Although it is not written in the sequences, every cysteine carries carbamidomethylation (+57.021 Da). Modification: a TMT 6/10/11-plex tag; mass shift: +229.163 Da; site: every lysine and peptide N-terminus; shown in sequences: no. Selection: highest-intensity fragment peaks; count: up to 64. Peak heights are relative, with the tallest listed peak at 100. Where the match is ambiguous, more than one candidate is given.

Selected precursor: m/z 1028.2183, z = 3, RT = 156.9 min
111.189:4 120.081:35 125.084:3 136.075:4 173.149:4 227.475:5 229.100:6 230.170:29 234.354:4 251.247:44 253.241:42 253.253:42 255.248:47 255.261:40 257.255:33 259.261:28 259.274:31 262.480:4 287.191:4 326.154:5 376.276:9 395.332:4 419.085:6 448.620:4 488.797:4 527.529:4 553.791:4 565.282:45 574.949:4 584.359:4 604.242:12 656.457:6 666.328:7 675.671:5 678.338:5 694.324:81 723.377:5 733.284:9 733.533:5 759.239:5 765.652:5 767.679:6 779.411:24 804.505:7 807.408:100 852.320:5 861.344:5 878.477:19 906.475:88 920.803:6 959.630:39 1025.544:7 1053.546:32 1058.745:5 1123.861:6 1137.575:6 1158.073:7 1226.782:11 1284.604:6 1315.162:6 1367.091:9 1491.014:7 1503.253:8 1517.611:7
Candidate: GYDELVFPPMYDEAGPLPEKK - near certain
Mods: only the fixed ones
Error: -0.3 ppm
Explained intensity: 54%
Bond coverage: 10 of 20
Protein match: Uncharacterized protein (MGAL_10B024301, A0A8B6CP08)
Annotated peaks:
- b5, 807.408
- b6, 906.475
- b4, 694.324
- b3, 565.282
- y4, 959.630
- immonium F, 120.081
- b7, 1053.546
- tag ion, 230.170
- a5, 779.411
- a6, 878.477
- internal-PPMYD, 604.242
- y7, 1226.782
- internal-PPMYDE, 733.284
- y1, 376.276
- a4, 666.328
- a7, 1025.544
- internal-PM, 229.100
- y2, 733.533
- internal-PPM, 326.154
- immonium Y, 136.075
- internal-PEK, 584.359
- b1, 287.191

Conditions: This sample is of Mytilus galloprovincialis origin. Sample details: material: oocytes; multiplexed conditions: seawater control, DMSO 1.5 M, ethylene glycol 1.5 M, each cryoprotectant with flash freezing or monitored slow freezing; fraction: 5. Protein cleavage by trypsin. The mass spectrometer used for acquisition was LTQ Orbitrap Elite.